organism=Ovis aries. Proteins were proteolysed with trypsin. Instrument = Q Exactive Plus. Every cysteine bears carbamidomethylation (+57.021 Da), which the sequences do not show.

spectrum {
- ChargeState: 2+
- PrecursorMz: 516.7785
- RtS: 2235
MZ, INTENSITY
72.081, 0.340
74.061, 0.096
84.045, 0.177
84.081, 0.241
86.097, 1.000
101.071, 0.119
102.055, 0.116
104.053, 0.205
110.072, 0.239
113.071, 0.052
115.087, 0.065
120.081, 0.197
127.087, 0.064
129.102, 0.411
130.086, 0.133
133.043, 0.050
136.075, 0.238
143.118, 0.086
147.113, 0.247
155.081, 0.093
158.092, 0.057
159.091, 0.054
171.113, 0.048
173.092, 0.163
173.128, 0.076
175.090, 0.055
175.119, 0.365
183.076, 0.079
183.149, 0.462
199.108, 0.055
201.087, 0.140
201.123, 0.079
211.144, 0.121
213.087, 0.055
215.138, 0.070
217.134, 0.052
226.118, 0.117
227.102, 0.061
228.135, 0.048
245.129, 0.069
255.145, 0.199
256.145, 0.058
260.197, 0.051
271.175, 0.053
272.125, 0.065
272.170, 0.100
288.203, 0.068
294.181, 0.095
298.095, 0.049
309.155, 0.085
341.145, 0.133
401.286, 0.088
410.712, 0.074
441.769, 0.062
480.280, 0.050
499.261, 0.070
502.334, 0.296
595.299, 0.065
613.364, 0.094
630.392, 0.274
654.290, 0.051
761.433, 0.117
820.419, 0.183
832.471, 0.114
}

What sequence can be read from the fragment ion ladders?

Precursor at m/z 516.7785 and 2+, hence neutral mass 1031.542 Da.

y-ion series, C-terminus onward, starting at 19.018 (water plus a proton):
y1 175.119: +156.101 = R
y2 288.203: +113.084 = L/I
y3 401.286: +113.083 = L/I
y4 502.334: +101.048 = T
y5 630.392: +128.058 = Q
y6 761.433: +131.041 = M
y7 832.471: +71.038 = A
The whole peptide (MH+) lies 200.08 above the last y ion, matching a gap that fits A + E (order open)

Reading from the N-terminal end, the b series starts at a proton (1.007):
b2 201.087: +200.080 = a gap that fits A + E (order open)
b3 272.125: +71.038 = A

From these steps alone: [200.080 Da]AMQTLLR. Leu and Ile weigh the same, so both are written L.

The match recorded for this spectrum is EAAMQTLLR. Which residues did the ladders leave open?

EA weighs 200.080, for the gap of 200.080.
Peptide mass: 1031.543 Da (calculated).

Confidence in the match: near certain, 99%
Ion assignments:
- 86.10: imm L/I
- 175.12: y1
- 502.33: y4
- 630.39: y5
- 104.05: imm M
- 84.05: imm E-H2O
- 173.09: a2
- 201.09: b2
- 101.07: imm Q
- 761.43: y6
- 102.06: a1
- 832.47: y7
- 74.06: imm T
- 613.36: y5-NH3
- 401.29: y3
- 183.08: b2-H2O
- 288.20: y2
- 272.13: b3
- 158.09: y1-NH3
- 271.18: y2-NH3